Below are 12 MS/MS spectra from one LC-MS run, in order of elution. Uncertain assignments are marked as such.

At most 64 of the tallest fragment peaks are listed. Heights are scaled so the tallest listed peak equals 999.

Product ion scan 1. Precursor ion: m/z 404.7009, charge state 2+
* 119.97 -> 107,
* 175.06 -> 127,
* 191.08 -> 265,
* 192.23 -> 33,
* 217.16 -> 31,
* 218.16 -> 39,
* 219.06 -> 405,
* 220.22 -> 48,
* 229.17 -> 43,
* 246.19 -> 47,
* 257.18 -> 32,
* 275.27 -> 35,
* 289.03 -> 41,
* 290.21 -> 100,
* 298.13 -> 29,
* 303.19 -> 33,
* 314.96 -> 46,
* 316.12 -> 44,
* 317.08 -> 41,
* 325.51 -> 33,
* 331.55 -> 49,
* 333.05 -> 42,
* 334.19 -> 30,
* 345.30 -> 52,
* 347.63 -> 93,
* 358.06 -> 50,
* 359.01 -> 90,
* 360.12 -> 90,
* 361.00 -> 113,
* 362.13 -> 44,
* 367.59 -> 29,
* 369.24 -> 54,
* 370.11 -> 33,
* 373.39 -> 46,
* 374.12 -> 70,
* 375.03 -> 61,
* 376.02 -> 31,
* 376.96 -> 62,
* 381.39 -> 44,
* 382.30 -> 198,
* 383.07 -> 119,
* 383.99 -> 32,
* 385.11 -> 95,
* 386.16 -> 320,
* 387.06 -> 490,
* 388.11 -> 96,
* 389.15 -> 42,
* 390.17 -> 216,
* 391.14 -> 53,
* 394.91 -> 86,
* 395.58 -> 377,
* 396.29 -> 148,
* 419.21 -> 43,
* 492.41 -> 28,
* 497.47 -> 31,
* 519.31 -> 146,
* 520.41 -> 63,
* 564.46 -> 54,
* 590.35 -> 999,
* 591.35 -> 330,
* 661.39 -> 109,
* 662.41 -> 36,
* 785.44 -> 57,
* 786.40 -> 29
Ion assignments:
175.06	y1
191.08	a2
219.06	b2
290.21	b3
303.19	y2
390.17	y3
391.14	y3 M+1
395.58	p-H2O++
419.21	b4
519.31	y4
520.41	y4 M+1
590.35	y5
591.35	y5 M+1
661.39	y6
662.41	y6 M+1
First choice: FAAESQR, probability 0.95
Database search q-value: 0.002; Precursor neutral mass: 807.387 Da

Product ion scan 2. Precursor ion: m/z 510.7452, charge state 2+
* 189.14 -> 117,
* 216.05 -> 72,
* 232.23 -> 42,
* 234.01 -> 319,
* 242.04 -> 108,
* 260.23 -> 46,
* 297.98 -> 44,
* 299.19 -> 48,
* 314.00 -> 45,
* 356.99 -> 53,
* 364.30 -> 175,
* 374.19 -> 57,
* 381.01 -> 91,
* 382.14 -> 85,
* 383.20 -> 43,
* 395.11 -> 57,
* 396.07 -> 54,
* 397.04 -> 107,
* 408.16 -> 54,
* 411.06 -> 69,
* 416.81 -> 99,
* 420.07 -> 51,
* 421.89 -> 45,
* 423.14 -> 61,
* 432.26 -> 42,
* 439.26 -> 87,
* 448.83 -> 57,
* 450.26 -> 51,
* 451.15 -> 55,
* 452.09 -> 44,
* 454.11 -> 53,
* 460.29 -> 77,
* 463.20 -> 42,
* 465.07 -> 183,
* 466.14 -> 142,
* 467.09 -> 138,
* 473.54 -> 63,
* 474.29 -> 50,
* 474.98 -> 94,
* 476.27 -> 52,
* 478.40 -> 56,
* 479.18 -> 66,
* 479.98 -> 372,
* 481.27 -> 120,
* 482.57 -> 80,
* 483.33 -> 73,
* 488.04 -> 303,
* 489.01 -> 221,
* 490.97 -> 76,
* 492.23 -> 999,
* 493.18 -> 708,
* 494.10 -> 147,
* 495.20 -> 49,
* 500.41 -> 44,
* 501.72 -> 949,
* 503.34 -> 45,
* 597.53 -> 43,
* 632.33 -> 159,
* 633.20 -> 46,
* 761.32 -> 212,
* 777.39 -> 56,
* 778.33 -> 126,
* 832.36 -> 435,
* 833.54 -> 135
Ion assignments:
189.14	b2
232.23	a3
242.04	b3-H2O
260.23	b3
299.19	y3-H2O
416.81	y8++
501.72	p-H2O++
503.34	y5
632.33	y6
761.32	y7
832.36	y8
833.54	y8 M+1
First choice: TSAEEDAAVK, probability 0.90
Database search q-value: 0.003; Precursor neutral mass: 1019.476 Da

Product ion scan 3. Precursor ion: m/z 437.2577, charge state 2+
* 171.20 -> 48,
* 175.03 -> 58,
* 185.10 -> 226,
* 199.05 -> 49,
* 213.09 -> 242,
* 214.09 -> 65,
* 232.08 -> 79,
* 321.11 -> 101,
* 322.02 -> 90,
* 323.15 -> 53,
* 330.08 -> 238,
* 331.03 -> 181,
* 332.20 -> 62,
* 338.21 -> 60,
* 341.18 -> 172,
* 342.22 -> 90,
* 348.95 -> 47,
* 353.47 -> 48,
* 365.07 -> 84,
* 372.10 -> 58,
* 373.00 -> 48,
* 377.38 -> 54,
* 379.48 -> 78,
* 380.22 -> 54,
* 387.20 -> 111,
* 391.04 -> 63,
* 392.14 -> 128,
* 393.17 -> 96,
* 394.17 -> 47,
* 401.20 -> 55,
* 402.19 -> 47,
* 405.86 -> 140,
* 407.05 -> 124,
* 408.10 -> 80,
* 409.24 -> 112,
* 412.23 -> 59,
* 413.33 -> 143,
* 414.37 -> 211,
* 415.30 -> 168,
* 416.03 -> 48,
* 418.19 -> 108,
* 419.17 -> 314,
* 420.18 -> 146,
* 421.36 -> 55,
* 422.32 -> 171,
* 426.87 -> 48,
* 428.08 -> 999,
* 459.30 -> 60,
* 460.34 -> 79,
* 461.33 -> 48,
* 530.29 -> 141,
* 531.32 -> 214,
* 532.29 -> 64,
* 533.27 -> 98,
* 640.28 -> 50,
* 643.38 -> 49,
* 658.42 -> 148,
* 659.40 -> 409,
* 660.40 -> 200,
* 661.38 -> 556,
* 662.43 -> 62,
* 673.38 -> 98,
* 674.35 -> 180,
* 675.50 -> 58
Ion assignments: -
First choice: no reliable match
Precursor neutral mass: 872.501 Da

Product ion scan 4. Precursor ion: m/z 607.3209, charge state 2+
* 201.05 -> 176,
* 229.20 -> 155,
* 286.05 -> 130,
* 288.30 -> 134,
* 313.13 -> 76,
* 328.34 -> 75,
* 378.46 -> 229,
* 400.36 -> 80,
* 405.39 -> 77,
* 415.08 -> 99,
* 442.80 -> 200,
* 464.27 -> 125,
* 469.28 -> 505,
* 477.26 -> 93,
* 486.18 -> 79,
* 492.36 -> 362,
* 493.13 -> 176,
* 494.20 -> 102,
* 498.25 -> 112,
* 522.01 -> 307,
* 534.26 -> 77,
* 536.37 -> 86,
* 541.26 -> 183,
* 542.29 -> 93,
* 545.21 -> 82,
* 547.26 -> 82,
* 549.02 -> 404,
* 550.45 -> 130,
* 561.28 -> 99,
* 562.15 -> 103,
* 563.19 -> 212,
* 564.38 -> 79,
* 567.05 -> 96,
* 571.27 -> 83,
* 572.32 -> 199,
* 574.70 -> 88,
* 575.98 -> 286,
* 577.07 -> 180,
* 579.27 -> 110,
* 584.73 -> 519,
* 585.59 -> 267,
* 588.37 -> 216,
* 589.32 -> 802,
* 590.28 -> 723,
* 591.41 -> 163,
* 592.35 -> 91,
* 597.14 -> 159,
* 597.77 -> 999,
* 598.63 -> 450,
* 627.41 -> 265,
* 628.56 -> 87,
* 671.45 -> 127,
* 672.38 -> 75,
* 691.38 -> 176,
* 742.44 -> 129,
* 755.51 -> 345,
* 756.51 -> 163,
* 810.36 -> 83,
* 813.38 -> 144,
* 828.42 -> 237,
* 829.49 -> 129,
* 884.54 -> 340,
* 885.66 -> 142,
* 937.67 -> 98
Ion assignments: -
First choice: no reliable match
Precursor neutral mass: 1212.627 Da

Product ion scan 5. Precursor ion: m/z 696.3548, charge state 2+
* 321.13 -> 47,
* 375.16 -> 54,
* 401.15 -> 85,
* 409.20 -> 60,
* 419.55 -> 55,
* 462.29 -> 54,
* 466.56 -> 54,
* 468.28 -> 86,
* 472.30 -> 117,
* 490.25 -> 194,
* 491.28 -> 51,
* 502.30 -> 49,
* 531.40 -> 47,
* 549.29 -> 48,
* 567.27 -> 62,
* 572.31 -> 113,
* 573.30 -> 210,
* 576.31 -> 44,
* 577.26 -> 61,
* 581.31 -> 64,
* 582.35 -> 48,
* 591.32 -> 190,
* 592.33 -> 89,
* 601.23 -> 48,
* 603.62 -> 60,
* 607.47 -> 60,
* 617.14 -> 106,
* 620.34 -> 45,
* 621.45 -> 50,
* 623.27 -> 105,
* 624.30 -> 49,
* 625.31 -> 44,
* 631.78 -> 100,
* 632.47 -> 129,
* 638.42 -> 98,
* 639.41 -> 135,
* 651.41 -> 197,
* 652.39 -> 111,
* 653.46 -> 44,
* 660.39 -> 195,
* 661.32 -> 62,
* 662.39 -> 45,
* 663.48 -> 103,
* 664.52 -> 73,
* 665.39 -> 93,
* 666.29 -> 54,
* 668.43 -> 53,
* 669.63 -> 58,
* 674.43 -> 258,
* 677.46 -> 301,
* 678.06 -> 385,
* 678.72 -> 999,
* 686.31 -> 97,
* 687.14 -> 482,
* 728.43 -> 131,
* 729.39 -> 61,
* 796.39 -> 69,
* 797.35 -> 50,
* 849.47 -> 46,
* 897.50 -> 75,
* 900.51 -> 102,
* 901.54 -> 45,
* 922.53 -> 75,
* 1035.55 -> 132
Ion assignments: -
First choice: not identified
Precursor neutral mass: 1390.695 Da

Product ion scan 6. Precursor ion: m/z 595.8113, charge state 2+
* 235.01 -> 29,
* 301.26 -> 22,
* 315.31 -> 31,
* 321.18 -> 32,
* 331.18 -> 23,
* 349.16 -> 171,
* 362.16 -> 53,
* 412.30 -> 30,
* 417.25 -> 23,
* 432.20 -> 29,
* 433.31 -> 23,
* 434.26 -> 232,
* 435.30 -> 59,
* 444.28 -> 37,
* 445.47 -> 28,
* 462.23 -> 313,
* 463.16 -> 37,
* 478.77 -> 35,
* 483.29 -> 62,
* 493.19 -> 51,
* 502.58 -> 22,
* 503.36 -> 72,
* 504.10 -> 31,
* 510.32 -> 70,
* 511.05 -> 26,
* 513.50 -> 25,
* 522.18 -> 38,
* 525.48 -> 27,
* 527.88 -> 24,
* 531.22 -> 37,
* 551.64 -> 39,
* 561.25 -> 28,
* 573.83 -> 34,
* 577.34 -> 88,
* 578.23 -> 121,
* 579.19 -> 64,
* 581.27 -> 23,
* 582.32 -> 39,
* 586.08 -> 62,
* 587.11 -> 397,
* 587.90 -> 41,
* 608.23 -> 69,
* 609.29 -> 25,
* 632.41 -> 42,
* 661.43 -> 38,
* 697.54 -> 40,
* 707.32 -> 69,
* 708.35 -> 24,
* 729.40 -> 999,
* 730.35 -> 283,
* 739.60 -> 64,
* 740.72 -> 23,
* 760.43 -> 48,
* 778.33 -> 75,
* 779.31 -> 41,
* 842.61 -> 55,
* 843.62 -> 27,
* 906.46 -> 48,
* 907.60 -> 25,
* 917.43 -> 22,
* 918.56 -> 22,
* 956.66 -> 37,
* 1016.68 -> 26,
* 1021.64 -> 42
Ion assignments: -
First choice: no reliable match
Precursor neutral mass: 1189.608 Da

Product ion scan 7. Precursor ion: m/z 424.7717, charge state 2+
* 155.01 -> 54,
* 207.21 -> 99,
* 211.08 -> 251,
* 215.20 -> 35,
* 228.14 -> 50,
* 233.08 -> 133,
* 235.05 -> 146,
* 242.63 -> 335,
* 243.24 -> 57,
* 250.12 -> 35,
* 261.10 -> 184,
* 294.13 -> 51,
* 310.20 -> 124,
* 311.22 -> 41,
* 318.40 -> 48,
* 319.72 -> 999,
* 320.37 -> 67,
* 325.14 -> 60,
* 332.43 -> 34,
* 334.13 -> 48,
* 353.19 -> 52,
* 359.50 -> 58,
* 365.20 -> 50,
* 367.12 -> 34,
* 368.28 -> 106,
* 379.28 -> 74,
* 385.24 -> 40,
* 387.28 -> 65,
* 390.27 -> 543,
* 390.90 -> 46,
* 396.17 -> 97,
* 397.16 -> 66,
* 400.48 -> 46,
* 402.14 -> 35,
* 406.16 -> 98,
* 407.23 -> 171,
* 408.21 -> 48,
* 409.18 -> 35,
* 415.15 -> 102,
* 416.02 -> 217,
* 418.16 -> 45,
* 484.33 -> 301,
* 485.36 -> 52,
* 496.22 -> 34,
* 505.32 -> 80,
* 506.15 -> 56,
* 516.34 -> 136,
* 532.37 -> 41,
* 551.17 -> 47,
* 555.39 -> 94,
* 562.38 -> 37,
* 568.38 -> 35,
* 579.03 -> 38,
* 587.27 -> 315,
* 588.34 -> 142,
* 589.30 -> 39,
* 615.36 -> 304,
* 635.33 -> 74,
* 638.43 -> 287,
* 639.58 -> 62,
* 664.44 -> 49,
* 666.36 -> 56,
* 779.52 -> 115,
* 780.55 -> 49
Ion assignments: -
First choice: not identified
Precursor neutral mass: 847.529 Da

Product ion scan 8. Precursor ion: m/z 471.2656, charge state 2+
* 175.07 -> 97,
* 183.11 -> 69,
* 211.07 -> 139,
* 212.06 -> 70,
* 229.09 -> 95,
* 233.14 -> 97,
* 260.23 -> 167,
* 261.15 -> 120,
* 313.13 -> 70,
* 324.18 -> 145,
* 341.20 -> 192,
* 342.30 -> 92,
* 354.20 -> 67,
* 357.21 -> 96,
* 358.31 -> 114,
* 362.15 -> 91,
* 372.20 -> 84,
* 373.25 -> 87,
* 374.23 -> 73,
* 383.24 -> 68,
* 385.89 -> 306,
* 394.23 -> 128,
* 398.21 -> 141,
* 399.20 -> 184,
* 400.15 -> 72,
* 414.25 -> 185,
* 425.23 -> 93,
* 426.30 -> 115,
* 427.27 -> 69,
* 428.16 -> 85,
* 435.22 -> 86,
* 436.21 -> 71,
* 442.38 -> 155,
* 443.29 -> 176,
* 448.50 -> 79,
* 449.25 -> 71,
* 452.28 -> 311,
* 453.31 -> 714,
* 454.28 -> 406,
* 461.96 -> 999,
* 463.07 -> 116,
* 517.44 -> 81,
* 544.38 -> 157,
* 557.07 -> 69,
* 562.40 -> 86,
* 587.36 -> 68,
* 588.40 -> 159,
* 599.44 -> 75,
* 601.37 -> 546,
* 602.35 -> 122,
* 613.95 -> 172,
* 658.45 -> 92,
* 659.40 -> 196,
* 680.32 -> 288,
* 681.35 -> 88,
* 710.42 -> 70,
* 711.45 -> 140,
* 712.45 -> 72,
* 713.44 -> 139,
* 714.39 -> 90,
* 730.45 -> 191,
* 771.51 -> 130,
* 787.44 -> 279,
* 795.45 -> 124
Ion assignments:
260.23	y2
354.20	b4
414.25	y8++
425.23	b5
461.96	p-H2O++
517.44	y4
588.40	y5
659.40	y6
713.44	y7-NH3
730.45	y7
795.45	b8
First choice: NPAAAAWLK, probability 0.95
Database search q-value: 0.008; Precursor neutral mass: 940.517 Da

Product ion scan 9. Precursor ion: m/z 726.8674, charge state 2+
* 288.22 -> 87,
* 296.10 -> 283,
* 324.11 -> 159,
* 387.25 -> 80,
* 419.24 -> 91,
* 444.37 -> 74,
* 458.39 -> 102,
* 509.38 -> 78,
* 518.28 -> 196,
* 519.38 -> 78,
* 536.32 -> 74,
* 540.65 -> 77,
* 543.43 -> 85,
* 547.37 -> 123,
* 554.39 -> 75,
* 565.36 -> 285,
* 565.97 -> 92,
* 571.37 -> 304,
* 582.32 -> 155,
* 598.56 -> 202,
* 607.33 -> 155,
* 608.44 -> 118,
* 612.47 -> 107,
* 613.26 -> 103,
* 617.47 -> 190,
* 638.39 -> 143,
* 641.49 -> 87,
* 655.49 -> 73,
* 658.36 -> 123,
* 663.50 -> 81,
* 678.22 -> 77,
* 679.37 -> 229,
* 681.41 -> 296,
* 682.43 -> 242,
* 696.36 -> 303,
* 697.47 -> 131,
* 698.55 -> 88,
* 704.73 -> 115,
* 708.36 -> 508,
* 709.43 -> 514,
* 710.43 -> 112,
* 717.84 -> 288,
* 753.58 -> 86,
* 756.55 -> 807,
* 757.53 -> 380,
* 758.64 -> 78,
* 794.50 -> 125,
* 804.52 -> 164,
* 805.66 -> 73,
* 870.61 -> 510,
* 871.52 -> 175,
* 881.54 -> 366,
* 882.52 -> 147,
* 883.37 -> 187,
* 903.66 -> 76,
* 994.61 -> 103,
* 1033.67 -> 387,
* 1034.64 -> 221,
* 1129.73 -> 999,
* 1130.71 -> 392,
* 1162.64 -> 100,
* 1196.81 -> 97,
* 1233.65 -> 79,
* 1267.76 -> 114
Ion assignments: -
First choice: unidentified
Precursor neutral mass: 1451.720 Da

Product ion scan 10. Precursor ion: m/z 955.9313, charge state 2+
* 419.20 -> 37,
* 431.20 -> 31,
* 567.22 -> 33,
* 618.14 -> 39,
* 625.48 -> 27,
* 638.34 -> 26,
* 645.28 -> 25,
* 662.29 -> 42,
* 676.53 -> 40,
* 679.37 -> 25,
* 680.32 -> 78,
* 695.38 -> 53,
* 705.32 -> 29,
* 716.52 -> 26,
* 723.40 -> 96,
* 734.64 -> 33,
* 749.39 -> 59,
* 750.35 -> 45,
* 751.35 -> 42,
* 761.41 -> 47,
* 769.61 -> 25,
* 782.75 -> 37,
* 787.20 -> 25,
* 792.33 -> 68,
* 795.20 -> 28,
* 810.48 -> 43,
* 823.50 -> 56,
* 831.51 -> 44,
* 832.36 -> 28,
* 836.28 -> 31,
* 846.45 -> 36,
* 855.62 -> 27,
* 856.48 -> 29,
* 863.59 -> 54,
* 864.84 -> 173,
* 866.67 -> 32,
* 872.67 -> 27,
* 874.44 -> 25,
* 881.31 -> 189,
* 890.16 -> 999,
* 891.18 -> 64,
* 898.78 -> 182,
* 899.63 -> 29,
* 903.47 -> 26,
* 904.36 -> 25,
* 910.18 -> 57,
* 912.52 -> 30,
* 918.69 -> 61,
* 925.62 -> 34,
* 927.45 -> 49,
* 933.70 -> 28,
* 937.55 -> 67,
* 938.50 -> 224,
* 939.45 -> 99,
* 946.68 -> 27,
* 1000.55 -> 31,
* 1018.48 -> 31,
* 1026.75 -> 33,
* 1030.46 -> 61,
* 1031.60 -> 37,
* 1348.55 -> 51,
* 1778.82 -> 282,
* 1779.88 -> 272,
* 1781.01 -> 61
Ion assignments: -
First choice: unknown
Precursor neutral mass: 1909.848 Da

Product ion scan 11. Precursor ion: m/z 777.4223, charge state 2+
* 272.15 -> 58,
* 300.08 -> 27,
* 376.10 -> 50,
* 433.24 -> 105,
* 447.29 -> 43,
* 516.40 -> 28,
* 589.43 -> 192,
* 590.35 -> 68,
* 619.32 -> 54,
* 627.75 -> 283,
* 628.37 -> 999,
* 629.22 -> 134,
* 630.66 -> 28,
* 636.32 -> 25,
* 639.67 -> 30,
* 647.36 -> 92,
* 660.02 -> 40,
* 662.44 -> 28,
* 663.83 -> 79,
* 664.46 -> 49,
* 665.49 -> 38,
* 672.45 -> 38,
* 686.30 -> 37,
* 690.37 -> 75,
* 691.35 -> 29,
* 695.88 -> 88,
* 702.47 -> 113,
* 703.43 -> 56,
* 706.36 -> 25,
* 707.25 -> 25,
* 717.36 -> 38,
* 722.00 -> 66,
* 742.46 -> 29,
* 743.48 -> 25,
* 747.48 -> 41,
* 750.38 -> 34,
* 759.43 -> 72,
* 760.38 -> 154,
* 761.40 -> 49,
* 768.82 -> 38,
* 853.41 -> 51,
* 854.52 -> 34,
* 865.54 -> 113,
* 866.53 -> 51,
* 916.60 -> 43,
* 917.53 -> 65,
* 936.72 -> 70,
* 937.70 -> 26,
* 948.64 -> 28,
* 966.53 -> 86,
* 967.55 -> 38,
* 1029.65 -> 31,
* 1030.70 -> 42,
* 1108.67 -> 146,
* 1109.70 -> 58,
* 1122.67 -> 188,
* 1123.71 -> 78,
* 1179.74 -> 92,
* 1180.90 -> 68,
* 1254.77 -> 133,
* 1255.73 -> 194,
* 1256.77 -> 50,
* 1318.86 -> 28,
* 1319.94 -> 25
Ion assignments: -
First choice: not identified
Precursor neutral mass: 1552.830 Da

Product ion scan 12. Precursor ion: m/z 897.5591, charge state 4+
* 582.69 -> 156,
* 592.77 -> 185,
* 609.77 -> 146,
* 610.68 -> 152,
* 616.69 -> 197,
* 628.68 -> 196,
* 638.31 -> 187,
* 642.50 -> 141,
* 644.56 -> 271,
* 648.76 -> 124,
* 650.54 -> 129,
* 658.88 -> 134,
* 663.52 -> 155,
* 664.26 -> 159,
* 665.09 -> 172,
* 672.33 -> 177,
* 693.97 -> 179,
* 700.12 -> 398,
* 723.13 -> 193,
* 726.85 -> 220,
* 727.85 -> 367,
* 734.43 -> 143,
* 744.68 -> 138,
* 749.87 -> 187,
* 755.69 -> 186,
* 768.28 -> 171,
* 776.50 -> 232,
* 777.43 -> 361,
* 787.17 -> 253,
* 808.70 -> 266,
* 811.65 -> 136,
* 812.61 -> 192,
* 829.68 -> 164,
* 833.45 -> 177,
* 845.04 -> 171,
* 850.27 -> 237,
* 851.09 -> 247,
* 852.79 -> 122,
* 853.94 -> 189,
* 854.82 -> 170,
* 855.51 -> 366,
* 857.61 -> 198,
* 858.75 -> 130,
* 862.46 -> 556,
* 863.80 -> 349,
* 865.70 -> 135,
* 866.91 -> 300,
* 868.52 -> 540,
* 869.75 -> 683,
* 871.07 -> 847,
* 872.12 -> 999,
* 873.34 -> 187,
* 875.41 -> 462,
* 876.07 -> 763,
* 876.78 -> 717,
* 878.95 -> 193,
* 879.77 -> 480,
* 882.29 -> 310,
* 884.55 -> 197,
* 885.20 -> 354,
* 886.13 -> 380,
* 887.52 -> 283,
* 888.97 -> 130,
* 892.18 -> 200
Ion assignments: -
First choice: none found
Precursor neutral mass: 3586.207 Da

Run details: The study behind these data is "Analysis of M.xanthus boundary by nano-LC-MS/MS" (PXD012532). The sample was prepared from Myxococcus xanthus DK 1622. Sample conditions: strain: DK1622; material: colony cells from interaction zone; medium: CTT agar (1.5%); pairing: wild type with wild type (non-boundary); genotype: wild type. The enzyme used for digestion was trypsin. Mass spectrometer LTQ Orbitrap Velos, fragmentation CID. Expect fragment mass errors of up to 0.5 m/z.